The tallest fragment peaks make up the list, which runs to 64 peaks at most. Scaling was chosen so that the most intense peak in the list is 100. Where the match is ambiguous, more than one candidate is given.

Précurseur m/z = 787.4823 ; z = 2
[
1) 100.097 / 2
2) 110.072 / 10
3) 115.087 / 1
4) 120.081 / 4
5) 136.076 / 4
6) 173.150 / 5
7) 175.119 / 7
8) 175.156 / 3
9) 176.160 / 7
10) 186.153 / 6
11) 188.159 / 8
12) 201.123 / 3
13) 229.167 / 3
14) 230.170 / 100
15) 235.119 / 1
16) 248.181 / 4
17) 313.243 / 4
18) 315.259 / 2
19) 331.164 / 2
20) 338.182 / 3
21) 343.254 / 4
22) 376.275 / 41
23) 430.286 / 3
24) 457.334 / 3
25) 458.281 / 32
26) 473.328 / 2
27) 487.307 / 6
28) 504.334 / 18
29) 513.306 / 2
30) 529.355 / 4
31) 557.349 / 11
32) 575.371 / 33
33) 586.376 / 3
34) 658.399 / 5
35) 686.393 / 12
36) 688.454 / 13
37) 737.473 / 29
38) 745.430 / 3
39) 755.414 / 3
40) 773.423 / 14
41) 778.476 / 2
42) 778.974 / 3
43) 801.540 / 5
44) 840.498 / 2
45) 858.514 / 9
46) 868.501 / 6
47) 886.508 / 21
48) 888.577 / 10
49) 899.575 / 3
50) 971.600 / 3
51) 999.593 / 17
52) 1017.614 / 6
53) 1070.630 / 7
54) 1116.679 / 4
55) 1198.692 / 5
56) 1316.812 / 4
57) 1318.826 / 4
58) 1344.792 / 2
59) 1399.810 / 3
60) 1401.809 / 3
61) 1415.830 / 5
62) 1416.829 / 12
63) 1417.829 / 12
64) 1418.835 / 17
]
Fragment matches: y1 = 376.275 | y2 = 504.334 | y3 = 575.371 | y4 = 688.454 | y5 = 801.540 | y6 = 888.577 | y7 = 1017.614 | y8 = 1116.679 | b1 = 458.281 | b2 = 557.349 | b3 = 686.393 | b4 = 773.423 | b5 = 886.508 | b6 = 999.593 | b7 = 1070.630 | b8 = 1198.692 | y2-NH3 = 487.307 | b4-H2O = 755.414 | b5-H2O = 868.501 | a1 = 430.286 | a2 = 529.355 | a3 = 658.399 | a4 = 745.430 | a5 = 858.514 | a6 = 971.600 | precursor-H2O++ = 778.476 | precursor-NH3++ = 778.974 | internal SL = 201.123 | tag ion = 230.170
Peptide: (tmt)-K(succ)VESLIAQK(tmt), strong, 90%
Monoisotopic mass: 1572.9493 Da
Mass error: +0.5 ppm
Share of listed intensity explained: 68%
Cleavages seen: 8 of 8
Protein's organism: Mus musculus
Precursor neutral mass: 1572.950 Da
Order not fixed by the main ion series: none

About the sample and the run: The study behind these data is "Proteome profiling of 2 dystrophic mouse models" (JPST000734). Origin (species): Mus musculus. Protease: trypsin. Acquisition: HCD on Q Exactive.